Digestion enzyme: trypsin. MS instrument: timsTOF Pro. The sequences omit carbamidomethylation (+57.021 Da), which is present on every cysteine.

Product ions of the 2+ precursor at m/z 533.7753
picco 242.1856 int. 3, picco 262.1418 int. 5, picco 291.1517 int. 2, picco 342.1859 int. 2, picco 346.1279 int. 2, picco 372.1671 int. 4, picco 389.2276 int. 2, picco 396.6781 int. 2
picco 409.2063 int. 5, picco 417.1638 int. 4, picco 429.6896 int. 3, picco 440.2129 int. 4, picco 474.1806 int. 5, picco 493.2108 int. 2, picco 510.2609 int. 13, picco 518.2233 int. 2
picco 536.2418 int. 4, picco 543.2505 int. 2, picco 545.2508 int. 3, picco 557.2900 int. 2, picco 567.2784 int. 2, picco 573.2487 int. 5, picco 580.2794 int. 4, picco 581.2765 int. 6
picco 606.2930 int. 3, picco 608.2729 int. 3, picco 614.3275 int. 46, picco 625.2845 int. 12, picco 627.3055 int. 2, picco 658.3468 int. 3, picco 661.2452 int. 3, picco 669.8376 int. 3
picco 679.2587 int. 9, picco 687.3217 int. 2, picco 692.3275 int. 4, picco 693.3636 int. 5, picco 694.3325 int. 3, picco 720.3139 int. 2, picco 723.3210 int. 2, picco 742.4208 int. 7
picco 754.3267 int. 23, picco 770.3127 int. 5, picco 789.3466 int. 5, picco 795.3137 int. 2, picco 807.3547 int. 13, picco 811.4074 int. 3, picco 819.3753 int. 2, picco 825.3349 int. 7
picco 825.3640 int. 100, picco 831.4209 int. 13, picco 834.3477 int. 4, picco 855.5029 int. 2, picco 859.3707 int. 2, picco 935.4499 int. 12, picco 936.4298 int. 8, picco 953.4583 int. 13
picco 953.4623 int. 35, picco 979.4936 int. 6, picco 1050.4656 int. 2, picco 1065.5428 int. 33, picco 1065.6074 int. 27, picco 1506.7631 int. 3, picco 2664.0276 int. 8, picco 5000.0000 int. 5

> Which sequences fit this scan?
LKAEDTFDK (very strong)

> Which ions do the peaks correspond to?
| m/z | ion |
|---|---|
| 242.1856 | b2 |
| 262.1418 | y2 |
| 346.1279 | internal EDT |
| 409.2063 | y3 |
| 417.1638 | internal AEDT |
| 510.2609 | y4 |
| 557.2900 | b5 |
| 625.2845 | y5 |
| 658.3468 | b6 |
| 754.3267 | y6 |
| 807.3547 | y7-H2O |
| 825.3640 | y7 |
| 935.4499 | y8-H2O |
| 936.4298 | y8-NH3 |
| 953.4583 | y8 |

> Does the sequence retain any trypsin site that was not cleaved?
1 found, after K2.

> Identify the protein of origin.
Cilia- and flagella-associated protein 43 (EDS130_LOCUS22394, A0A814SG59, Adineta ricciae), residues 1359 to 1367; number of other genes with the same peptide: 2.

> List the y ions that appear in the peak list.
y2, y3, y4, y5, y6, y7 and y8.

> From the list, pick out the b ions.
b2, b5 and b6.